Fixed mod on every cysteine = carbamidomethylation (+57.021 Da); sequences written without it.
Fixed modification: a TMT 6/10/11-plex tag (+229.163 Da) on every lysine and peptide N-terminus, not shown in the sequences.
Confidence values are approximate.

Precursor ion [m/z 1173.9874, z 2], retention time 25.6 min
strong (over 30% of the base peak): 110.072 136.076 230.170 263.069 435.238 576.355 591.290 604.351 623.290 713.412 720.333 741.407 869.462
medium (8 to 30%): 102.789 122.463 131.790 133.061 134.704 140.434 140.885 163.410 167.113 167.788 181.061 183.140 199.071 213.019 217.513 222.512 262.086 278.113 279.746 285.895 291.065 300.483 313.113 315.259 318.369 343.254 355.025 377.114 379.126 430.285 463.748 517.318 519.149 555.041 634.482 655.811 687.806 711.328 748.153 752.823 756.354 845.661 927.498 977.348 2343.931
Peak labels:
133.061 → y1+ +N
343.254 → b1+ +L
430.285 → b2+ +S
517.318 → b3+ +S
604.351 → b4+ +S
741.407 → b5+ +H
869.462 → b6+ +Q
623.290 → b10++
687.806 → b11++ +E
315.259 → a1+
576.355 → a4+
713.412 → a5+
262.086 → int GM[Oxidation]G
377.114 → int NM[Oxidation]D
110.072 → imm H
136.076 → imm Y
230.170 → intact tag
Interpretation: LSSSHQGM[Oxidation]GDEEAYNM[Oxidation]DTN
Certainty: firm, 99%
Modifications: oxidation on M8 and oxidation on M16
Formula: C90[13C]4H144N25[15N]O40S2
Calculated mass: 2345.9579 Da
Precursor error: +1.0 ppm
Share of listed intensity explained: 47%
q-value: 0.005
Source protein: Ubiquitin carboxyl-terminal hydrolase 4 (Usp4, P35123)

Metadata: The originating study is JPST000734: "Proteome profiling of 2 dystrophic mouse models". Sample from Mus musculus. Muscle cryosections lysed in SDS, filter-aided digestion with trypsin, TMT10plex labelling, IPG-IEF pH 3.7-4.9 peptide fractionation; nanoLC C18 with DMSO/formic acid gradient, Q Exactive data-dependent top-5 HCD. Sample conditions: strain: C57BL/6 background; material: tibialis anterior muscle; health: mixed: healthy and Duchenne muscular dystrophy models; time: 16 weeks of age; multiplexed genotypes: wild type, mdx, mdx52 (3 mice each); fraction: IEF fraction 11. Enzymatic digestion was performed using trypsin. Peptides were fragmented with HCD and the spectra were recorded on Q Exactive.